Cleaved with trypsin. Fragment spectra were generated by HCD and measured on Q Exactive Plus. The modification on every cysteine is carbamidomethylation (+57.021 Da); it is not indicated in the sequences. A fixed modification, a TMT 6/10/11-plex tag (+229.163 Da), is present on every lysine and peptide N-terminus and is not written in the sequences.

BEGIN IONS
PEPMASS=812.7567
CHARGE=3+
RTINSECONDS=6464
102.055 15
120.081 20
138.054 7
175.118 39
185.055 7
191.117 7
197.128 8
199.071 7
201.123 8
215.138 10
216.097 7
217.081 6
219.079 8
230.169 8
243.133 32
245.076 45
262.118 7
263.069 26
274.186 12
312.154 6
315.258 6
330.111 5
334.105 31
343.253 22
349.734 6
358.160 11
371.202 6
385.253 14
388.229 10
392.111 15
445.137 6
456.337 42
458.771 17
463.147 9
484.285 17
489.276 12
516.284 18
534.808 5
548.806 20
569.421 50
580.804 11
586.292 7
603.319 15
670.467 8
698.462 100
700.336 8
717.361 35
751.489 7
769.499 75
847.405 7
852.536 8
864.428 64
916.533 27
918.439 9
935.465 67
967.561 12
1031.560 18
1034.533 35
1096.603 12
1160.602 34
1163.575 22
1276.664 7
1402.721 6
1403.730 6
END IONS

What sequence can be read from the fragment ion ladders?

Precursor neutral mass is 2435.248 Da (m/z 812.7567, charge state 3+).

y ladder from the C-terminus, baseline water + proton = 19.018:
y1 175.118: +156.100 = R
y2 274.186: +99.068 = V
y3 388.229: +114.043 = N
y4 489.276: +101.047 = T
y5 603.319: +114.043 = N
y6 717.361: +114.042 = N
y7 864.428: +147.067 = F
y8 935.465: +71.037 = A
y9 1034.533: +99.068 = V
y10 1163.575: +129.042 = E
y11 1276.664: +113.089 = L/I
The gap from the last y ion to the whole peptide (MH+) is 1159.59, which corresponds to an unresolved gap

With a proton (1.007) as the starting point, the b ladder from the N-terminus reads:
b1 343.253: +342.246 = L/I with the terminal +229.16
b2 456.337: +113.084 = L/I
b3 569.421: +113.084 = L/I
b4 698.462: +129.041 = E
b5 769.499: +71.037 = A
b6 916.533: +147.034 = M(+15.99)
b7 1031.560: +115.027 = D
b8 1160.602: +129.042 = E
b10 1402.721: +242.119 = possibly E + L/I, or N + Q (order not shown)

The match is LLLEAM[Oxidation]DELEVAFNNTNVR (calculated mass 2435.257 Da). These steps cannot tell L from I.

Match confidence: very strong
What each peak is: 102.055: immonium E; 120.081: immonium F; 175.118: y1+; 215.138: internal LE-CO; 216.097: internal NT; 217.081: internal DE-CO; 219.079: internal AM[Oxidation]; 230.169: intact tag; 243.133: internal LE; 245.076: internal DE; 262.118: internal FN; 263.069: internal M[Oxidation]D; 274.186: y2+; 315.258: a1+; 334.105: internal AM[Oxidation]D; 343.253: b1+; 358.160: internal DEL; 371.202: y3-NH3+; 388.229: y3+; 392.111: internal M[Oxidation]DE; 456.337: b2+; 463.147: internal EAM[Oxidation]D; 489.276: y4+; 569.421: b3+; 586.292: y5-NH3+; 603.319: y5+; 670.467: a4+; 698.462: b4+; 700.336: y6-NH3+; 717.361: y6+; 751.489: b5-H2O+; 769.499: b5+; 847.405: y7-NH3+; 852.536: b6-CH4SO+; 864.428: y7+; 916.533: b6+; 918.439: y8-NH3+; 935.465: y8+; 967.561: b7-CH4SO+; 1031.560: b7+; 1034.533: y9+; 1096.603: b8-CH4SO+; 1160.602: b8+; 1163.575: y10+; 1276.664: y11+; 1402.721: b10+; 1403.730: b10+ M+1